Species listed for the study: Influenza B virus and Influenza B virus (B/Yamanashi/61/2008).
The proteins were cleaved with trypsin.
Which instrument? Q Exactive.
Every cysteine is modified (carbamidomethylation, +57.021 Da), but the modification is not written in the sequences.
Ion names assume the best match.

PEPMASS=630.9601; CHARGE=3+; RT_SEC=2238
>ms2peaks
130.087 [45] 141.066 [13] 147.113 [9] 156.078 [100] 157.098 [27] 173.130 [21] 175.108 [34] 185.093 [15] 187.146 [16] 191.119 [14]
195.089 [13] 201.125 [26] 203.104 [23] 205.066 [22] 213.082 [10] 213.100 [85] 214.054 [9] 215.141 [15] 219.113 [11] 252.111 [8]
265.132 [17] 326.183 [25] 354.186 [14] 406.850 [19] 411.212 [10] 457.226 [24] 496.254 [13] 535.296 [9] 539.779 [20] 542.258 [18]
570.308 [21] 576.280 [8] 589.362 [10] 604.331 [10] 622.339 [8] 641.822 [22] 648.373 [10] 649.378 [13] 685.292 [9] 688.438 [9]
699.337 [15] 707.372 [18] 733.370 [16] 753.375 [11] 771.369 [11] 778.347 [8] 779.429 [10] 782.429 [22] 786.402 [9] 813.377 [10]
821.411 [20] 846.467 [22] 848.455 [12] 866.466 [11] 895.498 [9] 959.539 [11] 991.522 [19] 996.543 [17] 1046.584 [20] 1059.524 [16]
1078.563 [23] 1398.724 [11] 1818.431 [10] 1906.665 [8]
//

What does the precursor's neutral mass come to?
1889.858 Da = 3 × (m/z − 1.00728).

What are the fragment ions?
m/z 156.08: y1
m/z 213.10: y2
m/z 175.11: a2
m/z 326.18: y3
m/z 457.23: y4
m/z 203.10: b2
m/z 1078.56: y10
m/z 641.82: y12++
m/z 205.07: int(M(ox)G)
m/z 570.31: y5
m/z 539.78: y10++
m/z 821.41: y7
m/z 991.52: y9
m/z 707.37: y6
m/z 185.09: b2-H2O
m/z 699.34: y13++
m/z 354.19: y6++
m/z 496.25: y9++
m/z 195.09: y2-H2O
m/z 771.37: y15++
m/z 411.21: y7++
m/z 252.11: int(NH)

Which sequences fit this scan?
TTM(ox)GSDGFSGLNHIMIGH
Match probability: 0.99